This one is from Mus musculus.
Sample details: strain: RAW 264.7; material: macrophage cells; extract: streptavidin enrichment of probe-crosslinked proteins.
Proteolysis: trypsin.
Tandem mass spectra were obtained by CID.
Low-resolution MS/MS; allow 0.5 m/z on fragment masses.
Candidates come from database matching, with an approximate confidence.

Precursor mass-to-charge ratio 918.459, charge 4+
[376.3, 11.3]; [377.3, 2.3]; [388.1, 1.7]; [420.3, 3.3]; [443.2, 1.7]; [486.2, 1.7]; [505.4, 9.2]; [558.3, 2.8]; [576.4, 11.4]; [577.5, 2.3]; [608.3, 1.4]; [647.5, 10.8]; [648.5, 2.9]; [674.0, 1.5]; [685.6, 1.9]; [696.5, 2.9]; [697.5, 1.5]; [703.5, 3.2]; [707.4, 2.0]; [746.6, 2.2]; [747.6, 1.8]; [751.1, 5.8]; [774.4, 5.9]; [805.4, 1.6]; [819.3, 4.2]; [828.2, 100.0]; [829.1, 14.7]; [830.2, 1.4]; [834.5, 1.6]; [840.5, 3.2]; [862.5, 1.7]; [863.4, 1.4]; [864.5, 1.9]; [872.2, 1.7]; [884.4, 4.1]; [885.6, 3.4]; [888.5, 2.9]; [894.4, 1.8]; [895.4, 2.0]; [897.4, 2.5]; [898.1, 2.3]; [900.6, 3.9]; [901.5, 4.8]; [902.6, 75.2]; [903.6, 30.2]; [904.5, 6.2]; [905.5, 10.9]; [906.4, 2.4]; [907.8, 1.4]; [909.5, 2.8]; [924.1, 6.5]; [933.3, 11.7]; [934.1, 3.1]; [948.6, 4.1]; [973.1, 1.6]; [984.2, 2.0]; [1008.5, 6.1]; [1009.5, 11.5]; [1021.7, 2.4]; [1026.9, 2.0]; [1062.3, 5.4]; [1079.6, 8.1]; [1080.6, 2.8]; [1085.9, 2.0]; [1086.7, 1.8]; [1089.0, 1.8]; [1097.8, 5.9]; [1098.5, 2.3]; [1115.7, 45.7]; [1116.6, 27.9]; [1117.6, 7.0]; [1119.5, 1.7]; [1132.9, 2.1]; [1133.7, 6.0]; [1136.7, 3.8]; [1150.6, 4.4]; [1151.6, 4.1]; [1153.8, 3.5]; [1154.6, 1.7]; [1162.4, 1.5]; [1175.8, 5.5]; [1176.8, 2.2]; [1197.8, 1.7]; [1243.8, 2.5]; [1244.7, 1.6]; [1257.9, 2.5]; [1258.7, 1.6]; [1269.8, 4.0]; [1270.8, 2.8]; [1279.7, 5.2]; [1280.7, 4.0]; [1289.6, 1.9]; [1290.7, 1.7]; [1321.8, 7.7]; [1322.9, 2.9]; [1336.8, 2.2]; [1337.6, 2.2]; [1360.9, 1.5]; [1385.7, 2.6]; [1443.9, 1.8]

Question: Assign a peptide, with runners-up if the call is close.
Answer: [TMT6plex]-ETNEAQPPGPAPSDDAPLPGPGPSDVSDVAAEK[TMT6plex] - secure, 99%

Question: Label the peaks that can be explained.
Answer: 376.3 y1 | 377.3 y1 M+1 | 505.4 y2 | 576.4 y3 | 577.5 y3 M+1 | 647.5 y4 | 648.5 y4 M+1 | 703.5 b4 | 746.6 y5 | 774.4 b5 | 828.2 y15^2+ | 902.6 b6 | 903.6 b6 M+1 | 933.3 y17^2+ | 948.6 y7 | 1009.5 b18^2+ | 1079.6 b8-NH3 | 1080.6 b8-NH3 M+1 | 1153.8 b9 | 1154.6 b9 M+1 | 1175.8 y22^2+ | 1321.8 b11 | 1322.9 b11 M+1 | 1336.8 y26^2+

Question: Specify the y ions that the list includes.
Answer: y1, y2, y3, y4, y5, y7, y15, y17, y22 and y26.

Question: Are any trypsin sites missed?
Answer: Zero.

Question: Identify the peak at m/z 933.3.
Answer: It is y17^2+ at m/z 933.3: the last 17 residues (PLPGPGPSDVSDVAAEK), charge 2+.